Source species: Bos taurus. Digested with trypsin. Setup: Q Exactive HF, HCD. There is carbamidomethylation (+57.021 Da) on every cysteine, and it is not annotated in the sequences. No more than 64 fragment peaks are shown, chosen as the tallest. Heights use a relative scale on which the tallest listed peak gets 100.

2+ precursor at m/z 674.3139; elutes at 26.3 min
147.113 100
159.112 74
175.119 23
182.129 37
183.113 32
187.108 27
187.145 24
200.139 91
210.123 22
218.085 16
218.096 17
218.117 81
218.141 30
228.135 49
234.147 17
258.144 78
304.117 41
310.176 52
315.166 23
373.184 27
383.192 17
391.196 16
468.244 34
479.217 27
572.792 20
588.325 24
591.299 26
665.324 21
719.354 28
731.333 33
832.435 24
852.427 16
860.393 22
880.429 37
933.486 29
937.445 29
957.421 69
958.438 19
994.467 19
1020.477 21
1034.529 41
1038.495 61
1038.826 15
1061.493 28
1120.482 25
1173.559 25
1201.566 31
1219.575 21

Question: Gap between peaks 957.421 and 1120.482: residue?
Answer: Observed 163.061, residue mass 163.063, matched to tyrosine (Y).

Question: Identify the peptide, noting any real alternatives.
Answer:
- QVYPEGYYNSK 99%

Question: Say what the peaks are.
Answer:
- 147.11: y1
- 200.14: a2
- 210.12: b2-18
- 228.14: b2
- 234.15: y2
- 373.18: b3-18
- 391.20: b3
- 479.22: y8^2
- 731.33: y6
- 860.39: y7
- 957.42: y8
- 1120.48: y9
- 1201.57: y10-18
- 1219.58: y10
Further peaks fit a co-eluting peptide: SVQTTLQTDEVK [z=2] - b2 187.11, b3 315.17, y5 591.30, y6 719.35, y7 832.44, y8 933.49, y9 1034.53